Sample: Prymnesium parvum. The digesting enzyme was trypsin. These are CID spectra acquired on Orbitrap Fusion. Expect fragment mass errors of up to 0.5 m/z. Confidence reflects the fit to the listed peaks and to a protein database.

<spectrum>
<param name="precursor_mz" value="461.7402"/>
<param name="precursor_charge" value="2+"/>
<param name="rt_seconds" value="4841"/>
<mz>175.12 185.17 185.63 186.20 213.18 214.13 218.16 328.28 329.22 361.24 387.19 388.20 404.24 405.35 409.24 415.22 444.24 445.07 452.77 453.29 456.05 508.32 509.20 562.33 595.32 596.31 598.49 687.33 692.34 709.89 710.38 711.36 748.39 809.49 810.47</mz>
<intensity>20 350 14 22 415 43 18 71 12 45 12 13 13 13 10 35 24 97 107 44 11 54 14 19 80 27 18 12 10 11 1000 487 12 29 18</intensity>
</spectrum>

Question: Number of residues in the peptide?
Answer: Number of residues: 7.

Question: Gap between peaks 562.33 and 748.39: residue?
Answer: The distance between the peaks is 186.06, which fits the residue mass of tryptophan (W), 186.08.

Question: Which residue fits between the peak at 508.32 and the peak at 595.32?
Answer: The residue matching the gap of 87.00 is serine (S), residue mass 87.03.

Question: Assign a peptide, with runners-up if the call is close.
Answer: LVDSFWR
ID confidence: 99%

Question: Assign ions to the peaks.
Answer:
* 710.38 = y5
* 711.36 = y5 isotope
* 213.18 = b2
* 185.17 = a2
* 452.77 = parent-H2O^2+
* 595.32 = y4
* 328.28 = b3
* 508.32 = y3
* 361.24 = y2
* 415.22 = b4
* 809.49 = y6
* 596.31 = y4 isotope
* 175.12 = y1
* 562.33 = b5
* 810.47 = y6 isotope
* 509.20 = y3 isotope
* 748.39 = b6